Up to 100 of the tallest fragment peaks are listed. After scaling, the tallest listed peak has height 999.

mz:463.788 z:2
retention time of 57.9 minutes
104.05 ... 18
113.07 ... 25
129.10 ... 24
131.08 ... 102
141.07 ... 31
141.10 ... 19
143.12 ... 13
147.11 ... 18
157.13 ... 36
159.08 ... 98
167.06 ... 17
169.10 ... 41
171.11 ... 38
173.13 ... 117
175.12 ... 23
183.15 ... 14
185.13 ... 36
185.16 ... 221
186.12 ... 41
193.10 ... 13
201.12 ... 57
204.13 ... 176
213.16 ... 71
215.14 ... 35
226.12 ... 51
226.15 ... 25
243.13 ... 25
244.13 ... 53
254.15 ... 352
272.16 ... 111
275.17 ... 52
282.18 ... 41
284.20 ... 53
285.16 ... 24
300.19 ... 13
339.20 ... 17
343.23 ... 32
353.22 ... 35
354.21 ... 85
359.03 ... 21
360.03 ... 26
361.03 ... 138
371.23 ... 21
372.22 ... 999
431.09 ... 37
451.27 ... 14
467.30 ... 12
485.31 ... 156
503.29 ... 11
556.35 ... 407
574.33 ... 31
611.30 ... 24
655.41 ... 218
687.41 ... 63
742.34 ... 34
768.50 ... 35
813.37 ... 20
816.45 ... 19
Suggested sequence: ASLVALPAGK
Probability: 0.99
Next best: none
PTMs: none | Calculated mass: 925.5597 Da | Explained intensity: 84% | Bond coverage: 8 of 9 | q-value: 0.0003 | Order taken from the database: A1-S2
Interpreted peaks: 129.10: y1-H2O, 131.08: a2, 141.07: b2-H2O, 141.10: int. PA-CO, 143.12: int. VA-CO, 147.11: y1, 157.13: int. AL-CO, 159.08: b2, 169.10: int. PA, 171.11: int. VA, 173.13: int. SL-CO, 185.13: int. AL, 185.16: int. LV-CO, 186.12: y2-H2O, 201.12: int. SL, 204.13: y2, 213.16: int. LV, 226.12: int. PAG, 254.15: b3-H2O, 272.16: b3, 275.17: y3, 282.18: int. ALP, 284.20: int. LVA, 300.19: int. SLV, 339.20: int. LPAG, 343.23: a4, 353.22: b4-H2O, 354.21: y4-H2O, 371.23: b4, 372.22: y4, 485.31: y5, 556.35: y6, 655.41: y7, 768.50: y8

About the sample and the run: The sample was obtained from Chlamydomonas reinhardtii. The sample: strain: 21gr (CC-1690, mt+); genotype: wild type; material: cilia. Digest: trypsin. Fragmentation by HCD; spectra measured on Q Exactive HF.